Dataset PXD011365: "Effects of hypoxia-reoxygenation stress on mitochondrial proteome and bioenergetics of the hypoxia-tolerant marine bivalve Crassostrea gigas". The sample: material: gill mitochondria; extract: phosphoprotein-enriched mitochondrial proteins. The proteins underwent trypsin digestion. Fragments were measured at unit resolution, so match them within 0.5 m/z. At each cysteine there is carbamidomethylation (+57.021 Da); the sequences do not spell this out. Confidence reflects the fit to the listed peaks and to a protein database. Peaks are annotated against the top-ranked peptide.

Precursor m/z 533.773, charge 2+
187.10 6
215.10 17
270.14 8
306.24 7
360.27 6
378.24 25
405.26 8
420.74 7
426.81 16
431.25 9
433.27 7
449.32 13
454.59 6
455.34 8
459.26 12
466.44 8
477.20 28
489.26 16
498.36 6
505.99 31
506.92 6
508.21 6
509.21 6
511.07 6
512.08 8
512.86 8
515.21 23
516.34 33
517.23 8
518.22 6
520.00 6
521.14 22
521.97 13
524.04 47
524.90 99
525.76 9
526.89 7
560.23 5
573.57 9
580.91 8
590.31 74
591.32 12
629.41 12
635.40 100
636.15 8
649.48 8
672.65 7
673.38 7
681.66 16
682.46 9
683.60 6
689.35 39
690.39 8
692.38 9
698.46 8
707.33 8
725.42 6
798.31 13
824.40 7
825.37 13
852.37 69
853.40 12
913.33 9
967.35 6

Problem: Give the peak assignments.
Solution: 187.10 = a2; 215.10 = b2; 378.24 = b3; 426.81 = y7++; 459.26 = b4-H2O; 477.20 = b4; 489.26 = y4; 524.90 = p-H2O++; 560.23 = b5-H2O; 590.31 = y5; 591.32 = y5 13C; 689.35 = y6; 690.39 = y6 13C; 707.33 = b6; 852.37 = y7; 853.40 = y7 13C

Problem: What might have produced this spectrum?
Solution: VDYVTEVNK 0.99

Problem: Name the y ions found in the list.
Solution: y4, y5, y6 and y7.

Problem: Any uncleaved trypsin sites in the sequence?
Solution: No.